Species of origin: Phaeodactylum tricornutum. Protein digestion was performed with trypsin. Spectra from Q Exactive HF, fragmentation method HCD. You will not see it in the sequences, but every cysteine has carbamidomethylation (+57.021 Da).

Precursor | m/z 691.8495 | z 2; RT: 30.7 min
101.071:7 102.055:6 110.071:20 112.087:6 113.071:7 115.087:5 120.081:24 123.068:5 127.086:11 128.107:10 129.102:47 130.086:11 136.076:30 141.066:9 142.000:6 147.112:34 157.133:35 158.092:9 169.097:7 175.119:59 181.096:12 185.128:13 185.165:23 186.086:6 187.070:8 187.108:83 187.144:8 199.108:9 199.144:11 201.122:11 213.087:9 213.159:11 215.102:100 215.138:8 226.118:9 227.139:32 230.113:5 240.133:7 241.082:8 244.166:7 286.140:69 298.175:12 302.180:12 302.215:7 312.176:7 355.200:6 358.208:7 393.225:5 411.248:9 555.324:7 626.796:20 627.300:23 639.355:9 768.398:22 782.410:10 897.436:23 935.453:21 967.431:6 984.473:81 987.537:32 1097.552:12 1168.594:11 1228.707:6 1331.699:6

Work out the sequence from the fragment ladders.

The uncharged mass of the precursor at m/z 691.8495 (2+) is 1381.684 Da.

y ladder as read from the C-terminus, with water plus a proton (19.018) as the base:
y1 175.119: +156.101 = R
y2 312.176: +137.057 = H
y3 411.248: +99.072 = V
y5 639.355: +228.107 = a gap consistent with D + L/I, or E + V, or M + P
y6 768.398: +129.043 = E
y7 897.436: +129.038 = E
y8 984.473: +87.037 = S
y9 1097.552: +113.079 = L/I
y10 1168.594: +71.042 = A
The gap from the last y ion to the whole peptide (MH+) is 214.10, which corresponds to a gap consistent with D + V

b ladder (N-terminus first), start = proton (1.007):
b2 215.102: +214.095 = a gap consistent with D + V
b3 286.140: +71.038 = A

These steps get as far as [gap 214.095]ALSEE[gap 228.107]VHR, leaving the gaps open. L is written for L/I.

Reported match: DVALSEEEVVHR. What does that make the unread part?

The gap of 214.095 is DV, calculated 214.095.
The gap of 228.107 is EV, calculated 228.111.
Total: 1381.684 Da calculated, 1381.684 Da from the precursor.

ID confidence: 99%
Assignments: y1 = 175.119; y2 = 312.176; y3 = 411.248; y5 = 639.355; y6 = 768.398; y7 = 897.436; y8 = 984.473; y9 = 1097.552; y10 = 1168.594; b2 = 215.102; b3 = 286.140; y1-NH3 = 158.092; a2 = 187.108; internal-AL-CO = 157.133; internal-AL = 185.128; internal-VV = 199.144; internal-LS = 201.122; immonium E = 102.055; immonium H = 110.071; immonium R-NH3 = 112.087